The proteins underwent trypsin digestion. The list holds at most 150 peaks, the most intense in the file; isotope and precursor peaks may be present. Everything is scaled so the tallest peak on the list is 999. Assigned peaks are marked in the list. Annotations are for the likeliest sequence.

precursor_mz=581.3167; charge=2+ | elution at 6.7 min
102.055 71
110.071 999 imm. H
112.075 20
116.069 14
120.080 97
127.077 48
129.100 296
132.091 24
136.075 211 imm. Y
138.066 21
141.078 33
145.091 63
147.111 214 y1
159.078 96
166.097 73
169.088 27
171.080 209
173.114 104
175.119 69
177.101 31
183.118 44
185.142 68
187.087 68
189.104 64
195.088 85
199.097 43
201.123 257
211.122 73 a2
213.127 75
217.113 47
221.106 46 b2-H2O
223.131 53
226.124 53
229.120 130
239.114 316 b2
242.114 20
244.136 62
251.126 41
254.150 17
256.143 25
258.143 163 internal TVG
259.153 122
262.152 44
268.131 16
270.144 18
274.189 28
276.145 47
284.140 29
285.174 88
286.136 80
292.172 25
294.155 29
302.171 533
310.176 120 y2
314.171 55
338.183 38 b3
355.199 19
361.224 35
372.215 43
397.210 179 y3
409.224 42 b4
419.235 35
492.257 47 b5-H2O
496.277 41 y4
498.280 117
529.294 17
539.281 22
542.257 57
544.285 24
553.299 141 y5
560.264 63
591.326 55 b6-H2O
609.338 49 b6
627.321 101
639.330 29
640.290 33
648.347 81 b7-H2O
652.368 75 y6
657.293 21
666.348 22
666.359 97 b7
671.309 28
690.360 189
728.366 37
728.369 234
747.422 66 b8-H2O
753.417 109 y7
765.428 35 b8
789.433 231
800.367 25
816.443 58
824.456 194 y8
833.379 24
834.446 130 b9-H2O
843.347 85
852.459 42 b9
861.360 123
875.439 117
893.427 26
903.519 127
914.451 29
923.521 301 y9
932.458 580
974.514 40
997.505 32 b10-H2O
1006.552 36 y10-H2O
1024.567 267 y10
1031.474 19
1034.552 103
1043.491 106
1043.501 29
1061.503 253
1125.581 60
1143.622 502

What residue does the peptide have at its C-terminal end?
K, that is, lysine.

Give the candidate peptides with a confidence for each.
1) HTVATVGVSYK	confident, 99%

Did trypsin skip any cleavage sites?
None.

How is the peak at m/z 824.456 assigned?
Ion y8 is the peak at m/z 824.456: the last 8 residues (ATVGVSYK), charge 1+.